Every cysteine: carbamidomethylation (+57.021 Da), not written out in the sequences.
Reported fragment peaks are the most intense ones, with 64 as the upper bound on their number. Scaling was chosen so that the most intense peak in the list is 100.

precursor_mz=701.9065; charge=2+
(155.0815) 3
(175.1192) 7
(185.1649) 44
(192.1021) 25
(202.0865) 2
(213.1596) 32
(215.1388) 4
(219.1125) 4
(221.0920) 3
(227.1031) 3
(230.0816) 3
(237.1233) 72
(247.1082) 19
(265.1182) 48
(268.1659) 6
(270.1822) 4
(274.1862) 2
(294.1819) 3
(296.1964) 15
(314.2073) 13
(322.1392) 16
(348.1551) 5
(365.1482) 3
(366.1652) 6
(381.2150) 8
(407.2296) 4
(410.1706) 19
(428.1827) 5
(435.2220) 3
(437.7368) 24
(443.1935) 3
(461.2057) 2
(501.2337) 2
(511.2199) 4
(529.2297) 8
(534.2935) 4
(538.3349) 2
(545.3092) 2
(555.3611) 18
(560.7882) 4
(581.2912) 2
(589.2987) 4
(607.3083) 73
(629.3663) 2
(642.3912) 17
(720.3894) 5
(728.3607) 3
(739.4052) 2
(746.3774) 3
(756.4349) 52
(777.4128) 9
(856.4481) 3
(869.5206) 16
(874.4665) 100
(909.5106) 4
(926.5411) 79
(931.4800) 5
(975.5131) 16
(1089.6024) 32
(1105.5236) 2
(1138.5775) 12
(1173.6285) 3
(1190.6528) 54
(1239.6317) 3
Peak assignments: 175.1192 [y1]; 274.1862 [y2]; 555.3611 [y5]; 642.3912 [y6]; 756.4349 [y7]; 869.5206 [y8]; 926.5411 [y9]; 1089.6024 [y10]; 545.3092 [y10++]; 1190.6528 [y11]; 213.1596 [b2]; 314.2073 [b3]; 534.2935 [b5]; 538.3349 [y5-NH3]; 739.4052 [y7-NH3]; 909.5106 [y9-NH3]; 1173.6285 [y11-NH3]; 296.1964 [b3-H2O]; 629.3663 [b6-H2O]; 185.1649 [a2]; 215.1388 [IT internal]; 221.0920 [YG internal]; 322.1392 [TYG internal]; 435.2220 [ITYG internal]
Leading candidate: VITYGINSPALVR (secure)
Formula: C64H107N17O18
Monoisotopic mass: 1401.7980 Da
Precursor error: +0.3 ppm
Share of listed intensity explained: 45%
Bond coverage: 9 of 12
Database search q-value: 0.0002
Taxon: Aquifex aeolicus
Order not fixed by the main ion series: V1-I2, P9-L11
Looks chimeric with: YTYTPGIPESFK, charge 2, m/z 701.85; its peaks: 265.1182 [b2]; 294.1819 [y2]; 381.2150 [y3]; 428.1827 [b3]; 529.2297 [b4]; 607.3083 [y5]; 720.3894 [y6]; 777.4128 [y7]; 874.4665 [y8]; 975.5131 [y9]; 1138.5775 [y10]; 1239.6317 [y11]

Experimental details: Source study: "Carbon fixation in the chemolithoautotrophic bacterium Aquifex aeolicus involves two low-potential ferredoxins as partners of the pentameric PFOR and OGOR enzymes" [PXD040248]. The sample originates from Aquifex aeolicus. Sample conditions: strain: VF5; material: cells; medium: SME mineral medium with H2/CO2 and thiosulfate; time: late exponential phase; extract: soluble fraction. Proteins were proteolysed with trypsin. The measurements used Q Exactive as the mass spectrometer and HCD for fragmentation.